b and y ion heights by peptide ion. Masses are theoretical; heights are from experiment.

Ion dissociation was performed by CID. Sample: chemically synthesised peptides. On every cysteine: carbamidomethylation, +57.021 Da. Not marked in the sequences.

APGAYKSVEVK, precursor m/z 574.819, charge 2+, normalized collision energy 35
169.0972 : 200 "b2"
226.1186 : 800 "b3"
246.1812 : 4199 "y2"
297.1557 : 700 "b4"
375.2238 : 200 "y3"
387.7109 : 200 "b8²⁺"
426.7449 : 300 "y7²⁺"
452.2322 : 400 "b9²⁺"
460.2191 : 1000 "b5"
462.2635 : 300 "y8²⁺"
474.2922 : 600 "y4"
490.7742 : 3601 "y9²⁺"
501.7664 : 1000 "b10²⁺"
539.3006 : 10000 "y10²⁺"
561.3243 : 1899 "y5"
588.3140 : 500 "b6"
675.3461 : 100 "b7"
689.4192 : 1400 "y6"
774.4145 : 700 "b8"
852.4825 : 2600 "y7"
903.4570 : 8198 "b9"
923.5197 : 500 "y8"
980.5411 : 2400 "y9"
1002.5255 : 2700 "b10"

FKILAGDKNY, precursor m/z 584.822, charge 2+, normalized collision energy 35
182.0812 : 700 "y1"
276.1707 : 4199 "b2"
296.1241 : 1000 "y2"
298.6374 : 200 "y5²⁺"
373.2158 : 200 "b7²⁺"
389.2547 : 4099 "b3"
424.2191 : 2300 "y3"
437.2633 : 400 "b8²⁺"
447.2400 : 2000 "y8²⁺"
494.2847 : 7798 "b9²⁺"
502.3388 : 3899 "b4"
511.2875 : 1500 "y9²⁺"
539.2460 : 700 "y4"
573.3759 : 2600 "b5"
596.2675 : 3101 "y5"
630.3973 : 500 "b6"
667.3046 : 6802 "y6"
745.4243 : 2900 "b7"
780.3887 : 7798 "y7"
873.5193 : 3101 "b8"
893.4727 : 10000 "y8"
987.5622 : 1500 "b9"

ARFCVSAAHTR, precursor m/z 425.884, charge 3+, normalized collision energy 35
175.1190 : 746 "y1"
207.1164 : 2686 "y3²⁺"
228.1455 : 597 "b2"
242.6350 : 2537 "y4²⁺"
268.1259 : 1045 "b4²⁺"
276.1666 : 3730 "y2"
278.1535 : 2090 "y5²⁺"
317.6601 : 1493 "b5²⁺"
321.6695 : 4626 "y6²⁺"
361.1761 : 4626 "b6²⁺"
371.2037 : 298 "y7²⁺"
375.2139 : 597 "b3"
396.6947 : 2388 "b7²⁺"
413.2256 : 10000 "y3"
432.2133 : 298 "b8²⁺"
451.2191 : 298 "y8²⁺"
484.2627 : 9404 "y4"
500.7427 : 1343 "b9²⁺"
524.7533 : 1194 "y9²⁺"
535.2446 : 5073 "b4"
551.2665 : 895 "b10²⁺"
555.2997 : 7910 "y5"
634.3130 : 4031 "b5"
642.3318 : 7314 "y6"
721.3450 : 1791 "b6"
741.4002 : 298 "y7"
792.3821 : 2537 "b7"
863.4193 : 1642 "b8"

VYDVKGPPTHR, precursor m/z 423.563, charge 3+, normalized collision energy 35
263.1390 : 1000 "b2"
332.6799 : 200 "y6²⁺"
378.1660 : 300 "b3"
380.2054 : 200 "b7²⁺"
396.7274 : 500 "y7²⁺"
446.2616 : 700 "y8²⁺"
503.7751 : 10000 "y9²⁺"
510.2783 : 200 "y4"
585.3067 : 3999 "y10²⁺"
664.3525 : 300 "y6"

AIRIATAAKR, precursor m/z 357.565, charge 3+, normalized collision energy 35
171.1184 : 526 "b3²⁺"
175.1190 : 2896 "y1"
185.1284 : 1053 "b2"
187.6292 : 2106 "y3²⁺"
223.1477 : 3420 "y4²⁺"
227.6604 : 263 "b4²⁺"
263.1790 : 789 "b5²⁺"
273.6715 : 4211 "y5²⁺"
303.2139 : 3684 "y2"
309.1901 : 789 "y6²⁺"
313.7029 : 1578 "b6²⁺"
341.2296 : 1842 "b3"
349.2214 : 789 "b7²⁺"
365.7321 : 263 "y7²⁺"
374.2510 : 10000 "y3"
443.7827 : 7896 "y8²⁺"
445.2881 : 8687 "y4"
448.7874 : 263 "b9²⁺"
454.3136 : 1578 "b4"
500.3247 : 2368 "y9²⁺"
525.3508 : 5264 "b5"
546.3358 : 3684 "y5"
617.3729 : 263 "y6"
626.3984 : 2106 "b6"
697.4355 : 1578 "b7"
768.4727 : 526 "b8"

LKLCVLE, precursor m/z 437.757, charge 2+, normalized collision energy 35
148.0604 : 1600 "y1"
242.1863 : 1400 "b2"
261.1445 : 1300 "y2"
307.6884 : 200 "b5²⁺"
355.2704 : 400 "b3"
360.2129 : 600 "y3"
364.2304 : 800 "b6²⁺"
381.2149 : 10000 "y6²⁺"
515.3010 : 600 "b4"
520.2436 : 400 "y4"
614.3694 : 1600 "b5"
633.3276 : 2200 "y5"
727.4535 : 4500 "b6"
761.4226 : 300 "y6"